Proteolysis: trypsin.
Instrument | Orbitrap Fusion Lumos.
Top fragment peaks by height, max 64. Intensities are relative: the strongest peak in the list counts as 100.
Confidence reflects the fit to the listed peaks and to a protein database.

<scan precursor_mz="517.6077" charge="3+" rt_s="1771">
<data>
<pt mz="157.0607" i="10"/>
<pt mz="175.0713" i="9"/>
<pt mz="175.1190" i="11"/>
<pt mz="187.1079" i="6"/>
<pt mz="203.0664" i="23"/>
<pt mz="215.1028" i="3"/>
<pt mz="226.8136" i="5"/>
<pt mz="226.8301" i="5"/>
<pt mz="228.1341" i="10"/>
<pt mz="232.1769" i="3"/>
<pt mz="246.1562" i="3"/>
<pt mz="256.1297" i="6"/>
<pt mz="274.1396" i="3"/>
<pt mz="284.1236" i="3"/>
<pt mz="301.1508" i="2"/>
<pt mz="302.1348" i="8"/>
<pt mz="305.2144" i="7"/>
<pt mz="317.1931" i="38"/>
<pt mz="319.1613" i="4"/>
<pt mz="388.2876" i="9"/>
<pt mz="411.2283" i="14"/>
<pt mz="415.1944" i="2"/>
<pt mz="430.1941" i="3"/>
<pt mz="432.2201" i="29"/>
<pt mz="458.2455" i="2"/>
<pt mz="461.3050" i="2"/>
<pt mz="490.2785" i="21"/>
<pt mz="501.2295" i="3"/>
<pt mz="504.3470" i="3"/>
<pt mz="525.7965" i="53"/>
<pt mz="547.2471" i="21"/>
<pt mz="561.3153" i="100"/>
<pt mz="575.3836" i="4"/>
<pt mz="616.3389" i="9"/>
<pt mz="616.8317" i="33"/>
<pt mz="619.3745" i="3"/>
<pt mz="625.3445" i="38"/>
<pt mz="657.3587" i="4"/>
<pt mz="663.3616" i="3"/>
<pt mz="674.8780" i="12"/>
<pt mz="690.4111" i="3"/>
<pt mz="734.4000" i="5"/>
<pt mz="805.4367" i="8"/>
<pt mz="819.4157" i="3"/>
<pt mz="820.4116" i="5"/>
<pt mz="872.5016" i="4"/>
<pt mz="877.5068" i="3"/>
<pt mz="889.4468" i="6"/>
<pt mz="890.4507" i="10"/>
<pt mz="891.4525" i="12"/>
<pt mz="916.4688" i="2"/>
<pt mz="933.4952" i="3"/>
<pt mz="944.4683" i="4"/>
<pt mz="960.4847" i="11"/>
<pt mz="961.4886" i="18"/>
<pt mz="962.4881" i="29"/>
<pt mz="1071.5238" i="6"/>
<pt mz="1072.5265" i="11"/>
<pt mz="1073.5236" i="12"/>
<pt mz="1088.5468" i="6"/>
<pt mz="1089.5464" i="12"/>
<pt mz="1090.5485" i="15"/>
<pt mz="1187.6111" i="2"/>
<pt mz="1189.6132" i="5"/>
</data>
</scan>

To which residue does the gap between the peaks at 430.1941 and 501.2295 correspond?
The peaks are 71.0354 apart, matching alanine (A) with residue mass 71.0371.

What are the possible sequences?
SDVQAAK[TMTpro]DDAAR (99%)

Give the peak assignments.
175.0713  a2
175.1190  y1
187.1079  int(DV-CO)
203.0664  b2
215.1028  int(DV)
228.1341  int(VQ)
246.1562  y2
274.1396  a3
284.1236  b3-H2O
302.1348  b3
305.2144  intact tag
317.1931  y3
415.1944  y4-NH3
430.1941  b4
432.2201  y4
490.2785  y6++
501.2295  b5
504.3470  int(AK[TMTpro])
525.7965  y7++
547.2471  y5
561.3153  y8++
575.3836  int(AAK[TMTpro])
616.3389  y9-H2O++
616.8317  y9-NH3++
619.3745  int(AK[TMTpro]D)
625.3445  y9++
663.3616  int(K[TMTpro]DD)
674.8780  y10++
690.4111  int(AAK[TMTpro]D)
734.4000  int(AK[TMTpro]DD)